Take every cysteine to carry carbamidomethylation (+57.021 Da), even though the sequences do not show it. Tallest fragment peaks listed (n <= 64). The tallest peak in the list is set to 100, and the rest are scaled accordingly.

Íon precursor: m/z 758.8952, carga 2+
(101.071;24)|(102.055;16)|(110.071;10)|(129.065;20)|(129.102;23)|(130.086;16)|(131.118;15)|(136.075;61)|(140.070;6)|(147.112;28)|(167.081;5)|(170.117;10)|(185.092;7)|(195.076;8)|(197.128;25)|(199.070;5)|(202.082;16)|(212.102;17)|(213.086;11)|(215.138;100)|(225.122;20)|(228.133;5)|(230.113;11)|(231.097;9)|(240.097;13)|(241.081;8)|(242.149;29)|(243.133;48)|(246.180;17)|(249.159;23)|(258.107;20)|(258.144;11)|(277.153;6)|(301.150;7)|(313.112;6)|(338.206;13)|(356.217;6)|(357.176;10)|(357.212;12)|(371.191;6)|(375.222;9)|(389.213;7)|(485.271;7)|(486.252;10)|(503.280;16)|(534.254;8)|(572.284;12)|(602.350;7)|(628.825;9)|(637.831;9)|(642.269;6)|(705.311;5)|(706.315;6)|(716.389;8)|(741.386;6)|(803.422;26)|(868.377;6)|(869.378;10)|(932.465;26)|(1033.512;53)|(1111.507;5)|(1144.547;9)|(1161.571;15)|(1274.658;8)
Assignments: imm(Q) = 101.071; a1 = 102.055; y1-H2O = 129.102; y1-NH3 = 130.086; y1 = 147.112; internal SN = 202.082; internal QT-H2O = 212.102; internal TE-H2O = 213.086; a2 = 215.138; b2-H2O = 225.122; internal VQ = 228.133; internal QT = 230.113; internal TE = 231.097; internal QE-H2O = 240.097; internal LQ = 242.149; b2 = 243.133; y2 = 246.180; internal QE = 258.107; internal SNV = 301.150; b3-H2O = 338.206; b3 = 356.217; internal VQE = 357.176; y3-H2O = 357.212; y3 = 375.222; y4-H2O = 485.271; y4-NH3 = 486.252; y4 = 503.280; y10-H2O 2+ = 572.284; y5 = 602.350; y11-H2O 2+ = 628.825; y11 2+ = 637.831; y6 = 716.389; y7 = 803.422; y8 = 932.465; y9 = 1033.512; y10-NH3 = 1144.547; y10 = 1161.571; y11 = 1274.658
Likeliest peptide: EILQTESNVQEVK
Probability: 0.99
Monoisotopic mass: 1515.7781 Da
Precursor error: -1.5 ppm
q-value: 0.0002
Protein: Serine/threonine-protein phosphatase (bma-let-92.1, A0A0K0K0W1)
Location: 55-67
Taxon: Brugia malayi

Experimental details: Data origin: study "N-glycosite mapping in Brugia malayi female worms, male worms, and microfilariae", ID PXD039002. Taxon: Brugia malayi. The sample: material: microfilariae; time: microfilariae; treatment: PNGase F deglycosylation in 18O water; extract: total tryptic peptides (no enrichment). enzyme=trypsin. Data were collected with HCD fragmentation on Q Exactive.